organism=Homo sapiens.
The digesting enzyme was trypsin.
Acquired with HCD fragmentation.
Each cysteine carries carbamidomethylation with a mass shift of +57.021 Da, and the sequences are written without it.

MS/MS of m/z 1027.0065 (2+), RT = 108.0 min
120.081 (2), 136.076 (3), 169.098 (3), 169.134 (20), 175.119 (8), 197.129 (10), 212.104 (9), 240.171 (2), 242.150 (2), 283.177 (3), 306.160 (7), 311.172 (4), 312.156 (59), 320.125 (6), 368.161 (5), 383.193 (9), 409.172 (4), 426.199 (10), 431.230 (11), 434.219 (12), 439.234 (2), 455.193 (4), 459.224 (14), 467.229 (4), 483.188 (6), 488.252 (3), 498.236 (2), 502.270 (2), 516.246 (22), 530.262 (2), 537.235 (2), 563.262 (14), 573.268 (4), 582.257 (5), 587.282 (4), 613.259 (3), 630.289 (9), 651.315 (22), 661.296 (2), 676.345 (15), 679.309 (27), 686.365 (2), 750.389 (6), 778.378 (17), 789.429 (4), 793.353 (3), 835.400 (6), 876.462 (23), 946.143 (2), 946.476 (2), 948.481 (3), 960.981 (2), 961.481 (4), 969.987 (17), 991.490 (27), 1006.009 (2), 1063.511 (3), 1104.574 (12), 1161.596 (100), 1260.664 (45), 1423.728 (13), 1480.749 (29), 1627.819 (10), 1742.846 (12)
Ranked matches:
1) [+43.0058]-APVDFGYVGIDSILEQMR, almost certain, 99%
Mods: carbamylation on the N-terminus
Chemical formula: C91H141N23O29S
Calculated mass: 2051.9986 Da
Bonds covered: 17 of 17
Source protein: Septin-9 (SEPTIN9, Q9UHD8)
Position in protein: 272-289
Protein's organism: Homo sapiens
Measured neutral mass: 2051.998 Da
Labelled peaks:
  175.119 y(1)
  306.160 y(2)
  434.219 y(3)
  563.262 y(4)
  676.345 y(5)
  789.429 y(6)
  876.462 y(7)
  991.490 y(8)
  1104.574 y(9)
  1161.596 y(10)
  1260.664 y(11)
  1423.728 y(12)
  1480.749 y(13)
  1627.819 y(14)
  1742.846 y(15)
  969.987 y(17)(2+)
  212.104 b(2)
  311.172 b(3)
  426.199 b(4)
  573.268 b(5)
  630.289 b(6)
  793.353 b(7)
  960.981 y(17)-H2O(2+)
  961.481 y(17)-NH3(2+)
  283.177 a(3)
  169.134 int(PV-CO)
  197.129 int(PV)
  312.156 int(PVD)
  320.125 int(DFG)
  368.161 int(FGY)
  459.224 int(PVDF)
  467.229 int(FGYV)
  483.188 int(DFGY)
  516.246 int(PVDFG)
  679.309 int(PVDFGY)
  120.081 immonium F
  136.076 immonium Y